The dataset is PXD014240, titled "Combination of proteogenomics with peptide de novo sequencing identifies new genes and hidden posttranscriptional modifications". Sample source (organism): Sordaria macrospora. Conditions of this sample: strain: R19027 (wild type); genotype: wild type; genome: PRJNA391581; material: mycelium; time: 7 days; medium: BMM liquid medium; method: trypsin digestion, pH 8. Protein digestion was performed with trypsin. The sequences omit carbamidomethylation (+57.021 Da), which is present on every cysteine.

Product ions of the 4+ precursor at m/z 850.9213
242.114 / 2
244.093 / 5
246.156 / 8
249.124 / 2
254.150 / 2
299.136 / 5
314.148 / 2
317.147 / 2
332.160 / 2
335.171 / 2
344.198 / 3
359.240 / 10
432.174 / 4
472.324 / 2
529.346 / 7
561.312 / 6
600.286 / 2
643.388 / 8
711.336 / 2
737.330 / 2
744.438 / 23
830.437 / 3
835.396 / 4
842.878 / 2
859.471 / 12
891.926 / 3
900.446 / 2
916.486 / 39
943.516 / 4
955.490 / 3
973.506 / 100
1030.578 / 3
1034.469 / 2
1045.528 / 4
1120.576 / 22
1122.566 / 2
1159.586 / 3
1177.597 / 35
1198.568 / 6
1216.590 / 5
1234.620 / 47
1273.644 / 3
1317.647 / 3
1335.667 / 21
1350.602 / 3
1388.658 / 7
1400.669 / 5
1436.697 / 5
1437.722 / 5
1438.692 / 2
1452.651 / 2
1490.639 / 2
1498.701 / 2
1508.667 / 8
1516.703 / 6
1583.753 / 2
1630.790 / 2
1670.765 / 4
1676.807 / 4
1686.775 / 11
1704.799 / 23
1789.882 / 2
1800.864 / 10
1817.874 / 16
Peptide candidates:
1. STQDGGNGASPHQLTGPVIFTTGGFGGDTNGLLAR, 99%
Mods: none
Formula: C145H226N44O51
Monoisotopic mass: 3399.6444 Da
Precursor mass error: +3.4 ppm
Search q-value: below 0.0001
Residues whose order the peaks leave open: S1-Q3, G5-L14, T15-G16, P17-V18, A34-R35
Explained peaks: y2+ (246.156), y3+ (359.240), y4+ (472.324), y5+ (529.346), y6+ (643.388), y7+ (744.438), y8+ (859.471), y9+ (916.486), y10+ (973.506), y11+ (1120.576), y12+ (1177.597), y13+ (1234.620), y14+ (1335.667), y15+ (1436.697), b3+ (317.147), b4+ (432.174), b14+ (1350.602), b16+ (1508.667), b18+ (1704.799), b19+ (1817.874), y10-H2O+ (955.490), y12-H2O+ (1159.586), y14-H2O+ (1317.647), b3-H2O+ (299.136), b18-H2O+ (1686.775), b19-NH3+ (1800.864), b19-H2O++ (900.446), a18+ (1676.807), a19+ (1789.882), int(QD) (244.093), int(FT) (249.124), int(GPV) (254.150)